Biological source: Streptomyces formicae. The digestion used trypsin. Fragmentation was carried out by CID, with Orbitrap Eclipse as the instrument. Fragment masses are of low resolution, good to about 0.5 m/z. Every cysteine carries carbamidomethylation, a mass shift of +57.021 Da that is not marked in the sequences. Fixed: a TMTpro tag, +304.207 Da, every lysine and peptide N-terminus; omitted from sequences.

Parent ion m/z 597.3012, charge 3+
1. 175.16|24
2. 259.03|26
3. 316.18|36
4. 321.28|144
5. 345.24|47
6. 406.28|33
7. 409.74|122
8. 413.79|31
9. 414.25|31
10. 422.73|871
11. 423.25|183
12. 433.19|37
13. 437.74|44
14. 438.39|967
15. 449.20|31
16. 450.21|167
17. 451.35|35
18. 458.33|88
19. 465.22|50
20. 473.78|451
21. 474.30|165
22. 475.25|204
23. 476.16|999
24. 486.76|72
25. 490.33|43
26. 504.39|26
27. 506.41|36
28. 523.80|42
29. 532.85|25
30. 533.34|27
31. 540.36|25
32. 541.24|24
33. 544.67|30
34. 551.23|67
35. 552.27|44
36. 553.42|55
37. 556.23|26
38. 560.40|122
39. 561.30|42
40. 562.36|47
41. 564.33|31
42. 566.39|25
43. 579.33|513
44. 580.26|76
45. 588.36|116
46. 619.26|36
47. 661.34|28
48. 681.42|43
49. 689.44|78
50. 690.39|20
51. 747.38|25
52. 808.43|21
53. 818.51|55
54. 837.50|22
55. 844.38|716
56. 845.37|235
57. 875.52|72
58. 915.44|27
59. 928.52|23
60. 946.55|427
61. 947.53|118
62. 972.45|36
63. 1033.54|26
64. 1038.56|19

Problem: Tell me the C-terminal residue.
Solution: Arginine, i.e. R.

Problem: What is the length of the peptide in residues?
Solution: A total of 14 residues.

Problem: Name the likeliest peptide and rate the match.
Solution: VGVEEGAPQEDEAR (99%)

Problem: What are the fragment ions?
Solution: {"b(6)^2": 438.39, "y(7)^2": 422.73, "y(7)": 844.38, "b(7)^2": 473.78, "b(7)": 946.55, "y(7) isotope": 845.37, "b(3)": 560.40, "b(5)^2": 409.74, "b(7) isotope": 947.53, "y(8)^2": 458.33, "b(4)": 689.44, "b(6)": 875.52, "y(9)^2": 486.76, "y(10)^2": 551.23, "b(5)": 818.51, "y(4)": 490.33, "b(3) isotope": 561.30, "y(5)": 619.26, "y(9)": 972.45, "y(8)": 915.44, "y(6)": 747.38, "y(1)": 175.16, "b(7)-H2O": 928.52, "b(13)^2": 808.43, "b(4) isotope": 690.39}

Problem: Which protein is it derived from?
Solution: Transcriptional regulator, TetR family (KY5_3852, A0A291QAP1), residues 115 to 128.

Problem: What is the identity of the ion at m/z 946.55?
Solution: The ion at m/z 946.55 is b(7), corresponding to the first 7 residues (VGVEEGA), charge 1+.